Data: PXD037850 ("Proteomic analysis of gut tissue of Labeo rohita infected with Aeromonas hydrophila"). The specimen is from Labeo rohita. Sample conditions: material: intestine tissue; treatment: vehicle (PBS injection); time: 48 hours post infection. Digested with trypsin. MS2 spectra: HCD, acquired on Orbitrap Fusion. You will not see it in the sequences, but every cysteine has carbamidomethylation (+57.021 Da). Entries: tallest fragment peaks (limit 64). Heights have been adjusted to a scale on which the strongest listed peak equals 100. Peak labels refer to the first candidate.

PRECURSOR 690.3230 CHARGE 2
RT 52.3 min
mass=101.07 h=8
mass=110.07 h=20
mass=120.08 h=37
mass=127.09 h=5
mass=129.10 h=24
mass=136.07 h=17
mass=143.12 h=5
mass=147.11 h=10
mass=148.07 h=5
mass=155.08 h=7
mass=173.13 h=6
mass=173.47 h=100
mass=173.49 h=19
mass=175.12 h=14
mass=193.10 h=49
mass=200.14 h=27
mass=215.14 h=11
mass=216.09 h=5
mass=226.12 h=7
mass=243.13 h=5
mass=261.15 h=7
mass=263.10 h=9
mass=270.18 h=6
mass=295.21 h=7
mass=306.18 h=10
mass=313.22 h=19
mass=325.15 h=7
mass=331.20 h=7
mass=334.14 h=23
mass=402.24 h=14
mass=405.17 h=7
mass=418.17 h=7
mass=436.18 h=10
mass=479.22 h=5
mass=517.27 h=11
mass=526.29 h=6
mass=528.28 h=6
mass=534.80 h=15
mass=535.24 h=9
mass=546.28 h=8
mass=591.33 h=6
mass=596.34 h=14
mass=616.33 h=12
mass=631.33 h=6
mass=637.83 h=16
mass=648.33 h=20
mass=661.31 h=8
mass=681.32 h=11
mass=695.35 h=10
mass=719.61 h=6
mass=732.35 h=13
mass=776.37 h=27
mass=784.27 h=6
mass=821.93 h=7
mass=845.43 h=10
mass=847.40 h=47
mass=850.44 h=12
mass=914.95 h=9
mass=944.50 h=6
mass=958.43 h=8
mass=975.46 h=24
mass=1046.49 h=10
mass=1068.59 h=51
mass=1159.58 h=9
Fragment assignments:
175.12  y1 +R
331.20  y3 +GV
402.24  y4 +A
517.27  y5 +D
616.33  y6 +V
776.37  y7 +C
847.40  y8 +A
975.46  y9 +Q
1046.49  y10 +A
334.14  b3 +ADF
405.17  b4 +A
958.43  y9-NH3
479.22  y9-H2O²⁺
681.32  prec-H2O²⁺
101.07  Imm-Q
120.08  Imm-F
Best candidate: ADFAQACVDAGVR
Assignment confidence: very high, 99%
Formula: C57H90N18O20S; Calculated monoisotopic mass: 1378.6299 Da; Matched intensity: 29%; Backbone bonds with an ion: 9 of 12; Observed mass: 1378.631 Da